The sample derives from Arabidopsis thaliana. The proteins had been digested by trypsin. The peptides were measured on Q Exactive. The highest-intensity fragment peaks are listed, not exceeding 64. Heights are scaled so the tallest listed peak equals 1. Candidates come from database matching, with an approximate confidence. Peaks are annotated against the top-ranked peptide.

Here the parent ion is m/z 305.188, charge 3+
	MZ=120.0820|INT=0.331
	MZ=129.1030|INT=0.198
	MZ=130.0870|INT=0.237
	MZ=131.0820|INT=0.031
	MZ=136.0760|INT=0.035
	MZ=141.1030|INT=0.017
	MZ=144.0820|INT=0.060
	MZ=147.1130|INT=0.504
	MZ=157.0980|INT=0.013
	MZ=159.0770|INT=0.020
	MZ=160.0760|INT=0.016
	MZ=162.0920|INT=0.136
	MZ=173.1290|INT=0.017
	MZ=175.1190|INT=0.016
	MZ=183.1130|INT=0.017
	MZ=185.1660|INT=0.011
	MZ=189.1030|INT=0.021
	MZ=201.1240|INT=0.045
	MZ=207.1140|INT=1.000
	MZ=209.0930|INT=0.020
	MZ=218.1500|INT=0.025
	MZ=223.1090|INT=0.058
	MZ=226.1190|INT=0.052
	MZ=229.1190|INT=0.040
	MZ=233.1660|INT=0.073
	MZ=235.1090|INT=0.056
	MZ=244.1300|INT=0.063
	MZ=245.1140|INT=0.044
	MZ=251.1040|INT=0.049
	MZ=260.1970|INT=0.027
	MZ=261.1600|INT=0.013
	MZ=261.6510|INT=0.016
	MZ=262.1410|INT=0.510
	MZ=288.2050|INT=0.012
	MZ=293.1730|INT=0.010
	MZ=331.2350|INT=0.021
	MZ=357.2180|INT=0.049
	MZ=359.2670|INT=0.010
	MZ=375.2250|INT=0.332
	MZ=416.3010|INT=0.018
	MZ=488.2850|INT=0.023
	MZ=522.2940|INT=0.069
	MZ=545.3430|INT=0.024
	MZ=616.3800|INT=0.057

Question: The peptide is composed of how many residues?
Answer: A total of 8 residues.

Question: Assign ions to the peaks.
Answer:
ion	m/z
y1 +K	147.1130
y3 +LR	416.3010
y4 +E	545.3430
y5 +A	616.3800
y6²⁺ +P	357.2180
b2 +LS	201.1240
y1-H2O	129.1030
y1-NH3	130.0870
b2-H2O	183.1130
b7-H2O²⁺	375.2250
a2	173.1290

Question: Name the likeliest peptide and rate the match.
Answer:
1. LSPAELRK - 0.95

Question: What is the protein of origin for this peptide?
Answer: ATP sulfurylase 1, chloroplastic (APS1, Q9LIK9), residues 226 to 233.

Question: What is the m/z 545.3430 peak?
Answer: The ion y4 gives the peak at m/z 545.3430; it corresponds to the last 4 residues (ELRK), charge 1+.

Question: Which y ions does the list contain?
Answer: y1, y3, y4, y5 and y6.

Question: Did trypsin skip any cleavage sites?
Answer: Number missed: 1, directly after R7.